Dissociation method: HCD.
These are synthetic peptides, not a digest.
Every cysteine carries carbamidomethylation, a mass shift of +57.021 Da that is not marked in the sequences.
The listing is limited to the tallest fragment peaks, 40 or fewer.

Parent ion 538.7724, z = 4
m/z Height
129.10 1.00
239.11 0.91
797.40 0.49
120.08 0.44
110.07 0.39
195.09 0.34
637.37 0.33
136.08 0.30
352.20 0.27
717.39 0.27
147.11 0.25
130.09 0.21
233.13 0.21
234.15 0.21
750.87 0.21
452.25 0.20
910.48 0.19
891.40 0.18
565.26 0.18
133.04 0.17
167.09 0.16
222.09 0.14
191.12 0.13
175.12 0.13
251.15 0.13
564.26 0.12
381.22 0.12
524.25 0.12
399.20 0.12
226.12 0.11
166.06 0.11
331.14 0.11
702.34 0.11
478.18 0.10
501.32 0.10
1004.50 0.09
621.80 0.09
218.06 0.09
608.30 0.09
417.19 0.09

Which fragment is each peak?
| m/z | ion |
|---|---|
| 147.11 | y1 +K |
| 234.15 | y2 +S |
| 381.22 | y3 +F |
| 452.25 | y4 +A |
| 637.37 | y6 +GK |
| 797.40 | y7 +C |
| 399.20 | y7++ |
| 910.48 | y8 +L |
| 702.34 | y12++ |
| 750.87 | y13++ +P |
| 239.11 | b2 +TH |
| 352.20 | b3 +L |
| 524.25 | b5 +GD |
| 565.26 | b10++ |
| 621.80 | b11++ +L |
| 129.10 | y1-H2O |
| 130.09 | y1-NH3 |
| 218.06 | int(GC) |
| 251.15 | int(HL) |
| 331.14 | int(GCL) |
| 417.19 | int(CGKA) |
| 478.18 | int(PYGC) |
| 110.07 | imm. H |
| 120.08 | imm. F |
| 133.04 | imm. C(cam) |
| 136.08 | imm. Y |

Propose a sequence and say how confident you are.
  THLGDKPYGCLLCGKAFSK, confident

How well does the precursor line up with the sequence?
Error in ppm: 0.0 (calculated m/z 538.7724).

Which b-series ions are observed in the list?
b2, b3, b5, b10 and b11.